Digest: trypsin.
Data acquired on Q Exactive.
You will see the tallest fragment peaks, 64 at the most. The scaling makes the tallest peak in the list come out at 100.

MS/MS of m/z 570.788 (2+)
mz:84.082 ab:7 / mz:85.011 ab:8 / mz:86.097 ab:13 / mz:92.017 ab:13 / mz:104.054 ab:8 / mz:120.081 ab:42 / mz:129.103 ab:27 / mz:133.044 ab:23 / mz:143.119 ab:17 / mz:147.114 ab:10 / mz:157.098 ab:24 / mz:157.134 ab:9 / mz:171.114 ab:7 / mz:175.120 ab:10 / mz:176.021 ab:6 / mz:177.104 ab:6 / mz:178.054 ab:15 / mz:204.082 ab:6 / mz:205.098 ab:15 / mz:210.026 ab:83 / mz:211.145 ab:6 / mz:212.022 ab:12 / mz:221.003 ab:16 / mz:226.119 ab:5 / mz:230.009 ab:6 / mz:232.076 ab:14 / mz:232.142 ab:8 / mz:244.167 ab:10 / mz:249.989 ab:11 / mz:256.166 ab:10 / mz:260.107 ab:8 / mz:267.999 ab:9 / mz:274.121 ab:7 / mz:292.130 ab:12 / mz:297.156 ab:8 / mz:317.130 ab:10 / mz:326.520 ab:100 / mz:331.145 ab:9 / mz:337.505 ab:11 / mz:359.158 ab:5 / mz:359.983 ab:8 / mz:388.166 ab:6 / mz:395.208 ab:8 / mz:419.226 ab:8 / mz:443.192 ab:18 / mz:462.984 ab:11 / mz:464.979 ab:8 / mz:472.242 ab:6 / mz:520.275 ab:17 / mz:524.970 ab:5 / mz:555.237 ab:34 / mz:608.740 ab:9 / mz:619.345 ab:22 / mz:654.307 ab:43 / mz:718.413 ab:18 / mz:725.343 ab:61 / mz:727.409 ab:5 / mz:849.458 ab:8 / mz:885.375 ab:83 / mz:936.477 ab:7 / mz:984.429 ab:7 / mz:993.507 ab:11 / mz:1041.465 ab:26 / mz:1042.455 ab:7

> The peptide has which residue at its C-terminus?
Lysine (K)

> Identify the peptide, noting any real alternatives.
FGSMVVTTGNK (0.99)

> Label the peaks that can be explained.
84.08: Imm-K-NH3 | 104.05: Imm-M | 120.08: Imm-F | 129.10: y1-H2O | 147.11: y1 | 177.10: a2 | 205.10: b2 | 274.12: b3-H2O | 292.13: b3 | 419.23: y4 | 520.28: y5 | 619.35: y6 | 718.41: y7 | 849.46: y8 | 936.48: y9 | 993.51: y10
Looks chimeric with: VGVC[Carbamidomethyl]AVC[Carbamidomethyl]YGR (2+, m/z 570.77): 157.10: b2 | 175.12: y1 | 232.14: y2 | 256.17: b3 | 395.21: y3 | 555.24: y4 | 654.31: y5 | 725.34: y6 | 885.38: y7 | 1041.47: y9